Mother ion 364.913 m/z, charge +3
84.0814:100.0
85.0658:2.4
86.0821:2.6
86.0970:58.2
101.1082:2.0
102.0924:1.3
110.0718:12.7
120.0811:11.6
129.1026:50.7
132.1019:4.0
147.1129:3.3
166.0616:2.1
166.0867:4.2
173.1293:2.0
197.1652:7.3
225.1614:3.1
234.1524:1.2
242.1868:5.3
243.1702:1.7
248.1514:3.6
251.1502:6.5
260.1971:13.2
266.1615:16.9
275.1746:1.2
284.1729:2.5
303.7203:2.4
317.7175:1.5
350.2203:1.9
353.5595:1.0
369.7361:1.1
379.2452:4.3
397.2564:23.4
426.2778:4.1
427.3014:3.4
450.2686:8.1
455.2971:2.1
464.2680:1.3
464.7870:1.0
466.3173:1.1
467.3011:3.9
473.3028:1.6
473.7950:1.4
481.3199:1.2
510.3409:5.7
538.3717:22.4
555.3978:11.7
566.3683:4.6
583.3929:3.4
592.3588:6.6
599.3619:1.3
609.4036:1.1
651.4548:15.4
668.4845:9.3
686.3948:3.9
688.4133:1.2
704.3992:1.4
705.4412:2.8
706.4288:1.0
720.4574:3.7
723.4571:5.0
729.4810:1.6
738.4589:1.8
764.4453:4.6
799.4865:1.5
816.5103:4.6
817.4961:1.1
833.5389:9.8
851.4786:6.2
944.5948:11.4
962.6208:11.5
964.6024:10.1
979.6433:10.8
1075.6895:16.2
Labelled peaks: 84.0814 is imm. K-NH3, 86.0970 is imm. L/I, 397.2564 is y3, 260.1971 is y2, 110.0718 is imm. H, 555.3978 is a5, 833.5389 is b7, 510.3409 is y4, 242.1868 is b2, 723.4571 is y6, 566.3683 is b5-NH3, 816.5103 is b7-NH3, 379.2452 is y3-H2O, 426.2778 is y7 2+, 132.1019 is y1, 467.3011 is b4-NH3, 583.3929 is b5, 225.1614 is b2-NH3, 455.2971 is int LKNV, 101.1082 is a1, 350.2203 is int VIH, 243.1702 is y2-NH3, 234.1524 is b4-NH3 2+, 481.3199 is b8 2+, 609.4036 is y5, 466.3173 is b4-H2O, 706.4288 is y6-NH3
Best candidate: KLKNVIHKI
P(correct): 0.99
Modified residues: none
Formula: C51H93N15O11
Calculated mass: 1091.7179 Da
Intensity explained: 50%
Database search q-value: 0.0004
From protein: Eukaryotic translation initiation factor 3 subunit B (EIF3B, P55884)
Protein's organism: Homo sapiens
Residues whose order the peaks leave open: K1-L2

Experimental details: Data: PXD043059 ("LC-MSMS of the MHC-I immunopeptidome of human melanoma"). Origin (species): Homo sapiens. Experimental condition: extract: MHC class I immunoprecipitated peptides. The peptides under study were measured in the absence of a protease digestion step. For these measurements the instrument was orbitrap.